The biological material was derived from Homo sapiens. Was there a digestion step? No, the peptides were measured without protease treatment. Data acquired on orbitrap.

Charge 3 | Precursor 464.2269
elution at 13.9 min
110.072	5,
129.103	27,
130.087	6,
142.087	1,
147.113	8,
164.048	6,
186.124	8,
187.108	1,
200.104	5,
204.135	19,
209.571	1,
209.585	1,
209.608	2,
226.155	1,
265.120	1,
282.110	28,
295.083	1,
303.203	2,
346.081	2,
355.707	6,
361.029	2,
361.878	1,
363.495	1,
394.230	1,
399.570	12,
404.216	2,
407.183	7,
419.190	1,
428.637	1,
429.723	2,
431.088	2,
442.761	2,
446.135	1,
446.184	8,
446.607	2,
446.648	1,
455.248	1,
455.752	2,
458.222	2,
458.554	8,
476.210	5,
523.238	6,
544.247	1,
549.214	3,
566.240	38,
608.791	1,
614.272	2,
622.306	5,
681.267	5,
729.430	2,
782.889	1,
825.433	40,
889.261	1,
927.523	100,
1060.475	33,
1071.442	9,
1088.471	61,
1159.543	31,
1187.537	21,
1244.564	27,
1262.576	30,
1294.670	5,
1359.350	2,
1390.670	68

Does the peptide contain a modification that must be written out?
No, none to report.

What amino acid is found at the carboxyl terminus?
It is lysine (K).

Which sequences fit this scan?
RMYDDRNHVGK - 0.99

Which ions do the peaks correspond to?
y1 at 147.113, y2 at 204.135, y3 at 303.203, y6 2+ at 355.707, y7 at 825.433, b4 at 566.240, b5 at 681.267, b6 2+ at 419.190, b7 2+ at 476.210, b8 at 1088.471, b9 at 1187.537, b10 at 1244.564, y1-H2O at 129.103, y1-NH3 at 130.087, y2-H2O at 186.124, y2-NH3 at 187.108, y7-H2O 2+ at 404.216, b4-NH3 at 549.214, b8-NH3 at 1071.442, b10-NH3 2+ at 614.272, a8 at 1060.475, a9 at 1159.543, precursor-H2O 3+ at 458.222, precursor-NH3 3+ at 458.554, precursor at 1390.670, internal DRNH at 523.238, immonium H at 110.072

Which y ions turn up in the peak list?
y1, y2, y3, y6 and y7.

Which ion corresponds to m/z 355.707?
The peak at m/z 355.707 belongs to y6 2+, i.e. the last 6 residues (RNHVGK), charge 2+.